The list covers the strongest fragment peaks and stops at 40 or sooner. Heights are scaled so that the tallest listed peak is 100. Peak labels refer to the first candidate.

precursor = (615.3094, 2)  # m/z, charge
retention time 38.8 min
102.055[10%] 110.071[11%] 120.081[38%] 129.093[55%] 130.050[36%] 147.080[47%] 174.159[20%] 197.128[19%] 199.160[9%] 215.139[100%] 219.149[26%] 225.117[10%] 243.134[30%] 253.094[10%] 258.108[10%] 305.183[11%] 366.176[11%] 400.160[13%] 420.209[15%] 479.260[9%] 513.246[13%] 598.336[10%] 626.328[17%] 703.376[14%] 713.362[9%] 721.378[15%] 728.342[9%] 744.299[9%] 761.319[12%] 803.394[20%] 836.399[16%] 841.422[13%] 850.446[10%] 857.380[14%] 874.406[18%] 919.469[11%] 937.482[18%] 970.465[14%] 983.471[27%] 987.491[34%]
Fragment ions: 761.319 y6, 874.406 y7 +L, 987.491 y8 +L, 243.134 b2 +EI, 130.050 y1-NH3, 258.108 y2-NH3, 744.299 y6-NH3, 857.380 y7-NH3, 970.465 y8-NH3, 703.376 b6-H2O, 850.446 b7-H2O, 937.482 b8-H2O, 102.055 a1, 215.139 a2, 253.094 int(DH), 366.176 int(LDH), 400.160 int(DHF), 479.260 int(LLDH), 513.246 int(LDHF), 110.071 imm. H, 120.081 imm. F
Sequences that fit:
- EILLDHFSQQ - high, 90%
Formula: C55H84N14O18; Calculated monoisotopic mass: 1228.6088 Da; Precursor mass error: -3.7 ppm; Matched intensity: 55%; Backbone bonds with an ion: 3 of 9; Precursor neutral mass: 1228.604 Da

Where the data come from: The proteins had been digested by trypsin.